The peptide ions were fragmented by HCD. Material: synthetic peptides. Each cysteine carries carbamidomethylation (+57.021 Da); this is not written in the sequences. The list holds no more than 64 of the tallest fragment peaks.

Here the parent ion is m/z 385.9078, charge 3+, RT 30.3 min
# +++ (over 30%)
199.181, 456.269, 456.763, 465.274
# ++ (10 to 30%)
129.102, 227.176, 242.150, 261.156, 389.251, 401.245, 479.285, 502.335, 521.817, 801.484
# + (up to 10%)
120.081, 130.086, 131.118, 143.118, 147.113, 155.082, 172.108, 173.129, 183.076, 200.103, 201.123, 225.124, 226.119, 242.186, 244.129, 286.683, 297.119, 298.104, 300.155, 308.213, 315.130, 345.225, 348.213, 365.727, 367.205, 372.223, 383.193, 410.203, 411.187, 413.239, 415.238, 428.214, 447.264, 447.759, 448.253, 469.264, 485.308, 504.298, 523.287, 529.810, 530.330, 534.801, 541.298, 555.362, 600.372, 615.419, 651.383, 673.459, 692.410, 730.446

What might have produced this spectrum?
LIQADILKNK
Confidence: 99%

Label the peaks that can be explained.
y1-H2O = 129.102, y1-NH3 = 130.086, y1 = 147.113, QA-CO internal = 172.108, a2 = 199.181, QA internal = 200.103, b2 = 227.176, IQ internal = 242.150, LK internal = 242.186, y2-NH3 = 244.129, y2 = 261.156, ADI internal = 300.155, y5²⁺ = 308.213, QAD internal = 315.130, y9³⁺ = 348.213, y6²⁺ = 365.727, y3-NH3 = 372.223, y3 = 389.251, y7²⁺ = 401.245, ADIL internal = 413.239, IQAD internal = 428.214, y8-H2O²⁺ = 456.269, y8-NH3²⁺ = 456.763, y8²⁺ = 465.274, y4-NH3 = 485.308, y4 = 502.335, y9²⁺ = 521.817, b5-H2O = 523.287, b5 = 541.298, y5 = 615.419, y6 = 730.446, y7 = 801.484